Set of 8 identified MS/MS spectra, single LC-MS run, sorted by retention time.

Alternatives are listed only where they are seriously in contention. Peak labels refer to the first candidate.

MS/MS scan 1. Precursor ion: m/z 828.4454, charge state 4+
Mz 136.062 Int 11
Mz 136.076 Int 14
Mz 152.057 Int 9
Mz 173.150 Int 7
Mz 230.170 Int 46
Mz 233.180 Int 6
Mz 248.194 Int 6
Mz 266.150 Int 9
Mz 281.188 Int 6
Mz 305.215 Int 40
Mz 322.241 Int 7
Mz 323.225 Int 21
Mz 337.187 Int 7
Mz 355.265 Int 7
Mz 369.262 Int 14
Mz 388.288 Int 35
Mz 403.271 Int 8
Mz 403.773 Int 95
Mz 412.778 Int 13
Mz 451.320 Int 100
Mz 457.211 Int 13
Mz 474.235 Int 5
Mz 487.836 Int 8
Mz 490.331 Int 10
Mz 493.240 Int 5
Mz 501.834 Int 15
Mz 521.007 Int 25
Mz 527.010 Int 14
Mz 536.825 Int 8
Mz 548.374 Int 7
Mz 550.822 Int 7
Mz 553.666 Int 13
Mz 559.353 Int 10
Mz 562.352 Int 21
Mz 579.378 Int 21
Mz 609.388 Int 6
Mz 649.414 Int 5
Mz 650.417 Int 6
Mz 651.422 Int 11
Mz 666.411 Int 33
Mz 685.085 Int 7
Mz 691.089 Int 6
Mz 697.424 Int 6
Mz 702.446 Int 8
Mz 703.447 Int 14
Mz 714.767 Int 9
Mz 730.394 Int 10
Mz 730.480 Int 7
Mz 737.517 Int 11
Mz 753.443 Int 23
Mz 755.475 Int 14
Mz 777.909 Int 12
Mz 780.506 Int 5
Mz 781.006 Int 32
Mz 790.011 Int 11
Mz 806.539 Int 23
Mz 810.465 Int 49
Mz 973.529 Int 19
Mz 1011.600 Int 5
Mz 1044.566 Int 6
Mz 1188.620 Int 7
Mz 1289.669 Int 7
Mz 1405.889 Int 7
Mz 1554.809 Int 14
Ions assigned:
ion	m/z
imm Y	136.076
internal-PPA	266.150
tag ion	305.215
b1++	369.262
b2-H3PO4++	403.773
y1	451.320
internal-GK[TMTpro]	490.331
b4-H3PO4++	501.834
b4++	550.822
y2-NH3	562.352
y2	579.378
y3	666.411
b1	737.517
y4	753.443
y13++	777.909
b2-H3PO4	806.539
y5	810.465
y6	973.529
y7	1044.566
y9	1188.620
y10	1289.669
y13	1554.809
Match: [TMTpro]-K[TMTpro]S[Phospho]PVGK[TMTpro]S[Phospho]PPATGSAYGSSQK[TMTpro]
Probability correct: 99%
Not ruled out: none

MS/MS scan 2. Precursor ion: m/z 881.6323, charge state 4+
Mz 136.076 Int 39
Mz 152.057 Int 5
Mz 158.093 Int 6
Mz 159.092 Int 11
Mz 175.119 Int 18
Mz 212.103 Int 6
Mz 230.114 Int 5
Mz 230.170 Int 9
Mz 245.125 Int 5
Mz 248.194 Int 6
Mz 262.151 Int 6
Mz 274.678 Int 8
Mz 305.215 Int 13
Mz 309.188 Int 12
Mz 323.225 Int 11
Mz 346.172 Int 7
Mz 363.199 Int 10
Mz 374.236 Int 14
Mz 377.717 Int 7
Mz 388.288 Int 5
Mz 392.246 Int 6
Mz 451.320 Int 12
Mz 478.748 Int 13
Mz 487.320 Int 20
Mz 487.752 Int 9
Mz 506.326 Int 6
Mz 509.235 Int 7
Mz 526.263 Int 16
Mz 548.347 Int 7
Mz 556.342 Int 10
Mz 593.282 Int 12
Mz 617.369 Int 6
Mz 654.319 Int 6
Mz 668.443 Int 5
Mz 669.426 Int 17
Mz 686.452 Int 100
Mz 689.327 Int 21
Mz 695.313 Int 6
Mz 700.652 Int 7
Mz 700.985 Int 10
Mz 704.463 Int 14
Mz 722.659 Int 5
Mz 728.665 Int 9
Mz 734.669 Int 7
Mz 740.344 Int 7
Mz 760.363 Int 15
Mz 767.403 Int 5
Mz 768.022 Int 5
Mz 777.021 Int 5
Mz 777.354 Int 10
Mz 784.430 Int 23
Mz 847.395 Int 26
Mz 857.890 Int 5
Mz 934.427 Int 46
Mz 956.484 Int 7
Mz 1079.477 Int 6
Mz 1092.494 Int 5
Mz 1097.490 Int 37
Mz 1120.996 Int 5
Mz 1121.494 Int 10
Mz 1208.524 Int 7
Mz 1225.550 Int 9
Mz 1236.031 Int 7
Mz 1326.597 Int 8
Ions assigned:
ion	m/z
imm Y	136.076
y1-NH3	158.093
imm W	159.092
y1	175.119
internal-PN	212.103
internal-TQ	230.114
y2-NH3	245.125
y2	262.151
b2++	274.678
tag ion	305.215
b3-H3PO4++	309.188
y3-NH3	346.172
y3	363.199
b4-H3PO4++	377.717
b1	392.246
b6-H3PO4++	478.748
y4-NH3	509.235
y4	526.263
b2	548.347
b8-H3PO4++	593.282
b3-H3PO4	617.369
y5	689.327
y6	760.363
y7	847.395
y8	934.427
b6-H3PO4	956.484
y9-H2O	1079.477
y9	1097.490
y18++	1120.996
y18++ M+1	1121.494
y10-NH3	1208.524
y10	1225.550
y11	1326.597
Match: [TMTpro]-SRS[Phospho]HSDNDRPNC[Carbamidomethyl]SWNTQYSSAYYTSR
Probability correct: 98%
Not ruled out: none

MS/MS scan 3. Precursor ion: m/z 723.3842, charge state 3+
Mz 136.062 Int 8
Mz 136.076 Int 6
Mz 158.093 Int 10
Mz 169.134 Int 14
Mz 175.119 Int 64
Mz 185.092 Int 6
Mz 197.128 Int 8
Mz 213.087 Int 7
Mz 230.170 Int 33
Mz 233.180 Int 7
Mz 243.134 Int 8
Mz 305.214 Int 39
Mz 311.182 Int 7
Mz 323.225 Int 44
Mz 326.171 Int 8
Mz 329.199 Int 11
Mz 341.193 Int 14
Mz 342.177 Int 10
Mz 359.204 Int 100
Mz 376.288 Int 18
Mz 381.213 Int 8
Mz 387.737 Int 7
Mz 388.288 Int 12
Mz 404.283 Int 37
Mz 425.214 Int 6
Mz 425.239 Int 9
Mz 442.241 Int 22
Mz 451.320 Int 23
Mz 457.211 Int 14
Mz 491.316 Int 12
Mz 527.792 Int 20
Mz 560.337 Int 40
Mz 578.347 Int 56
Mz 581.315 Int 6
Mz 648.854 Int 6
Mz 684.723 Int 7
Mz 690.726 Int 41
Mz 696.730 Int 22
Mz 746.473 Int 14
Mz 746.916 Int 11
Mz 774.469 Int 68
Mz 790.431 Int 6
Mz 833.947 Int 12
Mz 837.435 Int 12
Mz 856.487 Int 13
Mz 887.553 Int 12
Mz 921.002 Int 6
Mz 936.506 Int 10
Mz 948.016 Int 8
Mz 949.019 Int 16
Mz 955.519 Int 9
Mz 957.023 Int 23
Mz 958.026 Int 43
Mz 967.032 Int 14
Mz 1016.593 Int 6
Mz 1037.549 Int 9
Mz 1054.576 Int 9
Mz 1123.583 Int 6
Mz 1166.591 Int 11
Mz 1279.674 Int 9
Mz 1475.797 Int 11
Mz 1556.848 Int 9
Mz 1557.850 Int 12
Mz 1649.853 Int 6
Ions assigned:
ion	m/z
y1-NH3	158.093
internal-PV-CO	169.134
y1	175.119
internal-SP	185.092
internal-PV	197.128
internal-LE	243.134
tag ion	305.214
y3-H2O	341.193
y3-NH3	342.177
y3	359.204
a1	376.288
b1	404.283
y4-H3PO4	442.241
b2	491.316
y9-H3PO4++	527.792
b3-H2O	560.337
b3	578.347
y11-H3PO4++	648.854
precursor-H3PO4+++	690.726
a5	746.473
y13-H3PO4++	746.916
b5	774.469
y14-H3PO4++	790.431
y15-H3PO4++	833.947
b13-H3PO4++	856.487
b6	887.553
b7	1016.593
y9-H3PO4	1054.576
Match: [TMTpro]-VSSPVLETVQQRT[Phospho]PSR
Probability correct: 99%
Not ruled out: none

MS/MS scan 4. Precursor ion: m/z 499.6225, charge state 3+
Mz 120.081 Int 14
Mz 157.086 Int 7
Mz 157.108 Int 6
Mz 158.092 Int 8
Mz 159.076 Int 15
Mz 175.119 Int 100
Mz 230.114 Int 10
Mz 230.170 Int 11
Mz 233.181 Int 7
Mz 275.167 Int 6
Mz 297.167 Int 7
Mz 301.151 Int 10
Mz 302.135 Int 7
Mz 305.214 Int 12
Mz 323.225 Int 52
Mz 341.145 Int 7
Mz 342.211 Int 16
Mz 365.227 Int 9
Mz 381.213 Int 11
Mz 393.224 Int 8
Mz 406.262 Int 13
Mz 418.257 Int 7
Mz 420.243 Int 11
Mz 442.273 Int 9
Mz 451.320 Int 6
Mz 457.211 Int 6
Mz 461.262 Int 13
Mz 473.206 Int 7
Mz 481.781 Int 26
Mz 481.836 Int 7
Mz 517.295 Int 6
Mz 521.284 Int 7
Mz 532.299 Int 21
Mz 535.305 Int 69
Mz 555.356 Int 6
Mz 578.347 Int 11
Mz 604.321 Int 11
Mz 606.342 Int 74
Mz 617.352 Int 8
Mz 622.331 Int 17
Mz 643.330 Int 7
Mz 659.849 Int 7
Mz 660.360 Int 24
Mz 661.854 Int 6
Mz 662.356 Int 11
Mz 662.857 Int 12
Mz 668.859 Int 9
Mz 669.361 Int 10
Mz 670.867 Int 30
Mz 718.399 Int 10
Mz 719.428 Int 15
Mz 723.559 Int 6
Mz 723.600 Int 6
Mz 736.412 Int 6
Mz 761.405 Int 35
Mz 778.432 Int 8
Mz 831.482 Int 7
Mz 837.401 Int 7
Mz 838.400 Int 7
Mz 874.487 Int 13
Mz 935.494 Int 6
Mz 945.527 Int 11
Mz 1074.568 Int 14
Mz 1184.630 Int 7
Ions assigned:
ion	m/z
imm F	120.081
y1-H2O	157.108
y1-NH3	158.092
y1	175.119
internal-TQ	230.114
y4++	275.167
internal-TQA	301.151
tag ion	305.214
b1	406.262
y3-NH3	461.262
y8++	481.781
b2-H2O	517.295
y4-NH3	532.299
b2	535.305
a3	578.347
b3	606.342
y5-NH3	660.360
b4	719.428
y6-NH3	761.405
y6	778.432
y7-NH3	874.487
y8-NH3	945.527
y9-NH3	1074.568
Match: [TMTpro]-TEALTQAFRR
Probability correct: 99%
Not ruled out: none

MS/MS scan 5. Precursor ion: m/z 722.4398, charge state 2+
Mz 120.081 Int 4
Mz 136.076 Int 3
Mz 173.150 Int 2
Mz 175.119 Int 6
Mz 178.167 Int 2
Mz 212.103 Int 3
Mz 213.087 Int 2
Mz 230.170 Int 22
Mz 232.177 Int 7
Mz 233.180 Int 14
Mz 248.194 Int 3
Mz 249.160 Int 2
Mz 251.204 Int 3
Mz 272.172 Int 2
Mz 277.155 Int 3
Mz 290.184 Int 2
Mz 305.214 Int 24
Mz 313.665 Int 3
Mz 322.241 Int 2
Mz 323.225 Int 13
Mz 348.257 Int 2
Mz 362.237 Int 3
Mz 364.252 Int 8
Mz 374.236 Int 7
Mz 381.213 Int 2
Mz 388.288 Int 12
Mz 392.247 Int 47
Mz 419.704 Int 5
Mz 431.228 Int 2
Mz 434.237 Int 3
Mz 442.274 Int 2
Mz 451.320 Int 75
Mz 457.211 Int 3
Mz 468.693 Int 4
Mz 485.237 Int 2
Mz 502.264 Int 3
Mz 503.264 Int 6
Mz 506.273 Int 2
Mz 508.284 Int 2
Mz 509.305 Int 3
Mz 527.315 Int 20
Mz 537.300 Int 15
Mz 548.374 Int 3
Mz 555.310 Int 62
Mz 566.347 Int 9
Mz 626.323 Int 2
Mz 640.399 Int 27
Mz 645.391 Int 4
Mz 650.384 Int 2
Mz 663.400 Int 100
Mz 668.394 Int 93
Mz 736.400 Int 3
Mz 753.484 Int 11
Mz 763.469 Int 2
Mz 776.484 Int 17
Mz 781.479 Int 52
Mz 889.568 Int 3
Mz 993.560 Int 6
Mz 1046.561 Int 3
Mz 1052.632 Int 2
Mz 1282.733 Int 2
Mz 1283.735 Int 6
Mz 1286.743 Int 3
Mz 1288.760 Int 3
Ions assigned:
ion	m/z
imm Y	136.076
internal-PD	213.087
internal-YL-CO	249.160
internal-YL	277.155
tag ion	305.214
a1	364.252
b1	392.247
y1	451.320
a2	527.315
b2-H2O	537.300
b2	555.310
y2	566.347
a3	640.399
y3-H2O	645.391
b3-H2O	650.384
y3	663.400
b3	668.394
a4	753.484
b4-H2O	763.469
y4	776.484
b4	781.479
y5	889.568
b6	993.560
y6	1052.632
Match: [TMTpro]-SYLLPDK[TMTpro]
Probability correct: 99%
Not ruled out: none

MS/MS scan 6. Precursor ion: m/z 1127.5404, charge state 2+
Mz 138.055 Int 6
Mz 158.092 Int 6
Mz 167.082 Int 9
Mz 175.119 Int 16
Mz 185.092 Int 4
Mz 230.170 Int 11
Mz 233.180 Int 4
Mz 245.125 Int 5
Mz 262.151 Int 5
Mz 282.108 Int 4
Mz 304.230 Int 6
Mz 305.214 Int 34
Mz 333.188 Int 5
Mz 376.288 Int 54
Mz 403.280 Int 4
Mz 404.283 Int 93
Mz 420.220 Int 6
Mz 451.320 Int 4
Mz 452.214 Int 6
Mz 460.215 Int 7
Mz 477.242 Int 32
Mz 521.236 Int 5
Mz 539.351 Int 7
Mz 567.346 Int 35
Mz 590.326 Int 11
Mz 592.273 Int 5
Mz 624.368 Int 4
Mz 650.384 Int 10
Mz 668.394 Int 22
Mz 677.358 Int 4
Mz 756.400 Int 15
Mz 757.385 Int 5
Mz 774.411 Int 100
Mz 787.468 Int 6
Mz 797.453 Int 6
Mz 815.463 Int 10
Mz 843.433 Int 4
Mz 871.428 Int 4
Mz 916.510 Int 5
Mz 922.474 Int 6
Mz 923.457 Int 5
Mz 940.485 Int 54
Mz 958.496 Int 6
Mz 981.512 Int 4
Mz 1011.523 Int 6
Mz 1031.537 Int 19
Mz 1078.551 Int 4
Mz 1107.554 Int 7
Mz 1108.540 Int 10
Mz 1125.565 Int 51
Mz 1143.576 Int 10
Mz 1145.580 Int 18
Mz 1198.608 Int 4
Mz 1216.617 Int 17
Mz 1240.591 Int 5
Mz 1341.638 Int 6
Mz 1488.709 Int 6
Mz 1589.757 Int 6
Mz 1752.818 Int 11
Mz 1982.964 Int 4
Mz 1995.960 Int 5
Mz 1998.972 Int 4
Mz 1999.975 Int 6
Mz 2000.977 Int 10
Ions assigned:
ion	m/z
y1-NH3	158.092
internal-PS-H2O	167.082
y1	175.119
internal-PS	185.092
y2-NH3	245.125
y2	262.151
tag ion	305.214
y3	333.188
a1	376.288
b1	404.283
y4	420.220
y5-NH3	460.215
y5	477.242
a2	539.351
b2	567.346
y6	590.326
b3-H2O	650.384
b3	668.394
y7	677.358
y8-H2O	756.400
y8-NH3	757.385
y8	774.411
a4	787.468
b4-H2O	797.453
b4	815.463
y9-H3PO4	843.433
b5	916.510
y10-H3PO4	940.485
y11-H3PO4	1011.523
b6	1031.537
precursor-H3PO4++	1078.551
y12-H3PO4	1125.565
b7	1145.580
b8-H2O	1198.608
b8	1216.617
y13-H3PO4	1240.591
y14-H3PO4	1341.638
y15-H3PO4	1488.709
y16-H3PO4	1589.757
y17-H3PO4	1752.818
Match: [TMTpro]-VYTFTDNAPS[Phospho]PSIGSASR
Probability correct: 99%
Not ruled out: none

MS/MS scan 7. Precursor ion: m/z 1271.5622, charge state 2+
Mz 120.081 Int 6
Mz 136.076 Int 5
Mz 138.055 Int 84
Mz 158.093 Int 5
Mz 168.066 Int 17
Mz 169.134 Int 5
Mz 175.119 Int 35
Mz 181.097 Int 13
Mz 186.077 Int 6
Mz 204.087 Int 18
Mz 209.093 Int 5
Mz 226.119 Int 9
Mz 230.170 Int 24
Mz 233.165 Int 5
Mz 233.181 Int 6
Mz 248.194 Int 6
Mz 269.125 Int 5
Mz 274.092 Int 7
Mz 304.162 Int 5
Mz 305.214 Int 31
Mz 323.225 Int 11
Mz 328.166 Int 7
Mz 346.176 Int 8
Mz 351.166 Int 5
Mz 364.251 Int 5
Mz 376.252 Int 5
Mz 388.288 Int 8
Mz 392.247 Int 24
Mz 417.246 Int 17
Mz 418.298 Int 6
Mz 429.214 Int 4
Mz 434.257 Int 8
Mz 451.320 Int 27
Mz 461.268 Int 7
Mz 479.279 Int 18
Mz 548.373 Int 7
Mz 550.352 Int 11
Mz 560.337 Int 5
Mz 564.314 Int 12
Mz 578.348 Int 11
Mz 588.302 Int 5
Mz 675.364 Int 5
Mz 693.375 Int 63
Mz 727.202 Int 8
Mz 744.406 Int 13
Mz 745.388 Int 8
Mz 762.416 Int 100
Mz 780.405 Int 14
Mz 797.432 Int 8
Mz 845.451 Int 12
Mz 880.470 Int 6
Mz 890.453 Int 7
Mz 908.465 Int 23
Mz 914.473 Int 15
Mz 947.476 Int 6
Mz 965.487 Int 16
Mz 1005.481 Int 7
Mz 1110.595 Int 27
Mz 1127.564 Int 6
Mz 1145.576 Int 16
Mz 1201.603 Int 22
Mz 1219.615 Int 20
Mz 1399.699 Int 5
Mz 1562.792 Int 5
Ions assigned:
ion	m/z
imm F	120.081
y1-NH3	158.093
y1	175.119
y2	304.162
tag ion	305.214
internal-PTF-H2O	328.166
internal-PTF	346.176
a1	364.251
b1	392.247
y3	417.246
b2-H2O	461.268
b2	479.279
a3	550.352
b3-H2O	560.337
y4	564.314
b3	578.348
internal-PTFLE	588.302
b4-H2O	675.364
b4	693.375
y6-H2O	744.406
y6-NH3	745.388
y6	762.416
b5	780.405
y7-H3PO4	845.451
a6	880.470
b6-H2O	890.453
b6	908.465
b7-H2O	947.476
b7	965.487
y8-H3PO4	1005.481
b9-H3PO4	1145.576
y10-H3PO4	1201.603
Match: [TMTpro]-SSVDSQGPT[Phospho]PVC[Carbamidomethyl]T[Phospho]PTFLER
Probability correct: 98%
Not ruled out: none

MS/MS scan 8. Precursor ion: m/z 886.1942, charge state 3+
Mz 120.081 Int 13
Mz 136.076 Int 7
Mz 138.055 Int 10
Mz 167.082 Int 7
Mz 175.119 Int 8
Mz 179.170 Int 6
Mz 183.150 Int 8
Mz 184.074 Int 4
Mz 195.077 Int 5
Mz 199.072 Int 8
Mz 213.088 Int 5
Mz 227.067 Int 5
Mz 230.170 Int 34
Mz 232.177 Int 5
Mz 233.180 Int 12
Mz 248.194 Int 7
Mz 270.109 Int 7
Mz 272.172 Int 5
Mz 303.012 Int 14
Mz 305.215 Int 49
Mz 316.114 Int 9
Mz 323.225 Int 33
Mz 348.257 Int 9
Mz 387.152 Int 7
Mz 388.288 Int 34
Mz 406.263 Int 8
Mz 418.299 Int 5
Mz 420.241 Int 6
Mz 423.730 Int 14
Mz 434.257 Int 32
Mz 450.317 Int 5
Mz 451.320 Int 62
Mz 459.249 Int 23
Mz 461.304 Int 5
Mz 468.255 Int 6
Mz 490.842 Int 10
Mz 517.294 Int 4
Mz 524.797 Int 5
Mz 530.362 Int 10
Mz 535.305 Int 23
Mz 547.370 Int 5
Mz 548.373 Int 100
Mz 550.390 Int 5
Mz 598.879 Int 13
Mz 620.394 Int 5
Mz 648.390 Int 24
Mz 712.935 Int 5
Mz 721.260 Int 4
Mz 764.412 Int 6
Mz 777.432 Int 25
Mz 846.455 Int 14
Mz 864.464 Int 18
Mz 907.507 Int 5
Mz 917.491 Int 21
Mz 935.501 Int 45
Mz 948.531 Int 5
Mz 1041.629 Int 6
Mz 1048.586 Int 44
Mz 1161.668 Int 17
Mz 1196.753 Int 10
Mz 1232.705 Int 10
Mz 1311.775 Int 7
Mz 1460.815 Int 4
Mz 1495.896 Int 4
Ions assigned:
ion	m/z
tag ion	305.215
a1	406.263
b1	434.257
y1	451.320
y3++	490.842
b2-H2O	517.294
y2-H2O	530.362
b2	535.305
y2	548.373
y5++	598.879
a3	620.394
b3	648.390
y7++	712.935
internal-DSEK[TMTpro]	764.412
b4	777.432
b5-H2O	846.455
b5	864.464
a6	907.507
b6-H2O	917.491
b6	935.501
b7	1048.586
b8	1161.668
y5	1196.753
b9	1232.705
y6	1311.775
b11	1460.815
y8	1495.896
Match: [TMTpro]-ETLESALIALDSEK[TMTpro]PK[TMTpro]
Probability correct: 99%
Not ruled out: none

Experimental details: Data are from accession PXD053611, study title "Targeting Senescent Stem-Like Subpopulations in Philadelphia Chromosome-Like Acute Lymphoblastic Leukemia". This one is from Mus musculus. Recorded for this sample: run type: fraction series; material: leukemia cells from xenograft; health: CRLF2-rearranged Ph-like B-cell acute lymphoblastic leukemia; treatment: ruxolitinib in vivo; extract: TiO2 phosphopeptide enrichment; mixed channels: ruxolitinib 0, 3, 7, 28, 56 days in two xenograft models; fraction: 19. Peptides were generated by digestion with trypsin. Mass spectrometer Q Exactive HF, fragmentation HCD.